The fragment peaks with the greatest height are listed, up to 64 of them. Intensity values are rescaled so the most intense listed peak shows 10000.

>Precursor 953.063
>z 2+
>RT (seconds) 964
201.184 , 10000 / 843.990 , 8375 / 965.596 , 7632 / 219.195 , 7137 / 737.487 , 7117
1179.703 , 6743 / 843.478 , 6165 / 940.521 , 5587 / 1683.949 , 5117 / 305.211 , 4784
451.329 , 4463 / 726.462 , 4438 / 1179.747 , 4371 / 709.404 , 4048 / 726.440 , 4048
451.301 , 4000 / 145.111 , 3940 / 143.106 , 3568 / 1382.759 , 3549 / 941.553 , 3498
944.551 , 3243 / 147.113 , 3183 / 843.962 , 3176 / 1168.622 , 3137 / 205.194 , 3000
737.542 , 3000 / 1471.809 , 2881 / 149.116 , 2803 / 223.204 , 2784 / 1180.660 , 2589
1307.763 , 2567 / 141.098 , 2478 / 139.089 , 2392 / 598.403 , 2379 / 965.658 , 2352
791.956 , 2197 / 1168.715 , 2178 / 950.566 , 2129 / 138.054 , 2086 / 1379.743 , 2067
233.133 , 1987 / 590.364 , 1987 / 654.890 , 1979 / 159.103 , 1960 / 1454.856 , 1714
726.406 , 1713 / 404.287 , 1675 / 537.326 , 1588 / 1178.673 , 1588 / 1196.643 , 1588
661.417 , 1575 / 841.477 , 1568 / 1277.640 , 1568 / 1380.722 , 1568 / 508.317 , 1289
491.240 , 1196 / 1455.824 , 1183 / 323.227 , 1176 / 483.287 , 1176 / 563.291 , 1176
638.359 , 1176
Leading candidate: [iTRAQ8plex]-K[iTRAQ8plex]LDVDQFK[iTRAQ8plex]
Estimated confidence: almost certain
Modifications: an iTRAQ 8-plex tag on the N-terminus, an iTRAQ 8-plex tag on K1 and an iTRAQ 8-plex tag on K8
Chemical formula: C66[13C]21H145N20[15N]3O23
Calculated monoisotopic mass: 1904.1499 Da
Cleavages seen: 6 of 7
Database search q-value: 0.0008
Peak identities: 305.211 = tag ion, 451.329 = y1, 590.364 = b5(2+), 598.403 = y2, 709.404 = y3-NH3, 726.440 = y3, 737.487 = b1, 841.477 = y4, 940.521 = y5, 944.551 = p-NH3(2+), 965.596 = b3, 1168.622 = y7, 1179.703 = b5, 1307.763 = b6, 1454.856 = b7

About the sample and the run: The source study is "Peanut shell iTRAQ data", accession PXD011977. The sample originates from Arachis hypogaea. Sample conditions: run type: fraction series; material: shell; extract: high-pH reversed-phase peptide fraction; itraq channels: mixed treatment conditions. Enzyme used for proteolysis: trypsin. Source instrument: TripleTOF 5600.